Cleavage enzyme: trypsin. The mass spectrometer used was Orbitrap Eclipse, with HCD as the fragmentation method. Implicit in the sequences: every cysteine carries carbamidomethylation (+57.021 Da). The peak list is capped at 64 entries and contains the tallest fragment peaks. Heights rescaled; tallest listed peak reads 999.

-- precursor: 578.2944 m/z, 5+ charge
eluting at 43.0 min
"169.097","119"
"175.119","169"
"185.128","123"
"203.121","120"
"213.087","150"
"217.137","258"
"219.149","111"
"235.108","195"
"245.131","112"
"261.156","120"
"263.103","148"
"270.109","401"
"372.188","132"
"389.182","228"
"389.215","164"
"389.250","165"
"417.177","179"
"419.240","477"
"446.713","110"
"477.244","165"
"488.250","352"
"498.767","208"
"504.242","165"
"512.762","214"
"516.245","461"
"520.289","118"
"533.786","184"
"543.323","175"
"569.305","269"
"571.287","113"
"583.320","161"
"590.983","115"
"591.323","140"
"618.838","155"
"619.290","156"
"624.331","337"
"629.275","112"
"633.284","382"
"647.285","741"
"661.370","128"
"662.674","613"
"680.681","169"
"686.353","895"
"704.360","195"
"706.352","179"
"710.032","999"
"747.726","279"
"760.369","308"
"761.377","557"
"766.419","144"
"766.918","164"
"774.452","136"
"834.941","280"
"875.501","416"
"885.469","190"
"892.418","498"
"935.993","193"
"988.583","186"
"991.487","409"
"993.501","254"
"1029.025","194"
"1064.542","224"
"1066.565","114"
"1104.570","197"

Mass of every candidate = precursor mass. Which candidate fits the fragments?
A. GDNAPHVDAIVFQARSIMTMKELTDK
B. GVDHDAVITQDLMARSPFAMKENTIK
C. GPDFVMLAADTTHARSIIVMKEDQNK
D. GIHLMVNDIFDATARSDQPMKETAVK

The peptide is GPDFVMLAADTTHARSIIVMKEDQNK (C).

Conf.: 99%
Peak identities:
185.128 internal LA
213.087 internal PD
217.137 internal ML-CO
235.108 internal DF-CO
245.131 internal ML
261.156 y2+
263.103 internal DF
270.109 b3+
372.188 y3-NH3+
389.182 a4+
389.215 y3+
417.177 b4+
446.713 y7++
488.250 a5+
504.242 y4+
516.245 b5+
619.290 a6+
624.331 y16+++
629.275 b6-H2O+
633.284 y5+
647.285 b6+
662.674 y17+++
686.353 y18+++
710.032 y19+++
747.726 y20+++
760.369 b7+
761.377 y6+
766.419 y13++
766.918 y13++ 13C
834.941 y14++
885.469 y15++
892.418 y7+
935.993 y16++
991.487 y8+
993.501 y17++
1029.025 y18++
1064.542 y19++
1104.570 y9+
Likely also present: APITLCIQLK (2+, m/z 578.84): b2+ 169.097, y5+ 661.370, y6+ 774.452, y7+ 875.501, y8+ 988.583